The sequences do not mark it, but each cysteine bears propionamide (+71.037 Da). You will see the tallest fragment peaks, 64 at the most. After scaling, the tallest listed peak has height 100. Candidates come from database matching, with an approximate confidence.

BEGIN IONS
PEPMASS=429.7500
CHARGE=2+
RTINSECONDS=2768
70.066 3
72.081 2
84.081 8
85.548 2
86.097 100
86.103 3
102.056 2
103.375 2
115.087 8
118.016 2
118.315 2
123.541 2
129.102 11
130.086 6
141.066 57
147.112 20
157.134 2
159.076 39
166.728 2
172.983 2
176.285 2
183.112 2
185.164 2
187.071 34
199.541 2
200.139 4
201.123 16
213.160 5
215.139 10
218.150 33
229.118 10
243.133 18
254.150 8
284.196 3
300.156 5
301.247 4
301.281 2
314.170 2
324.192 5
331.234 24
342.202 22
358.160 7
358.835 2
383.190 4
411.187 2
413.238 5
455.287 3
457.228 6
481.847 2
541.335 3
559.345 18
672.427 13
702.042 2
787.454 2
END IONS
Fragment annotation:
147.112 → y1
218.150 → y2
331.234 → y3
559.345 → y5
672.427 → y6
787.454 → y7
187.071 → b2
300.156 → b3
413.238 → b4
129.102 → y1-H2O
130.086 → y1-NH3
200.139 → y2-H2O
201.123 → y2-NH3
159.076 → a2
229.118 → internal DL
342.202 → internal DLI
455.287 → internal LIN[Deamidated]I
457.228 → internal DLIN[Deamidated]
84.081 → imm(K-NH3)
86.097 → imm(L/I)
First choice: ADLIN[Deamidated]IAK (firm, 99%)
Modified residues: deamidation on N5 | Elemental formula: C38H67N9O13 | Theoretical neutral mass: 857.4858 Da | Matched intensity: 68% | Backbone bonds with an ion: 7 of 7 | Protein: CCT-beta (PANT1444_LOCUS19259, A0A7S0NE50) | Position in protein: 157-164 | Measured neutral mass: 857.485 Da | Order taken from the database: none

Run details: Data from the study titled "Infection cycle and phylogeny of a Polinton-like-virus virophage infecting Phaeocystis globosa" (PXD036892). The sample: method: Q Exactive HF. Digest: trypsin. Precursor fragmentation: HCD.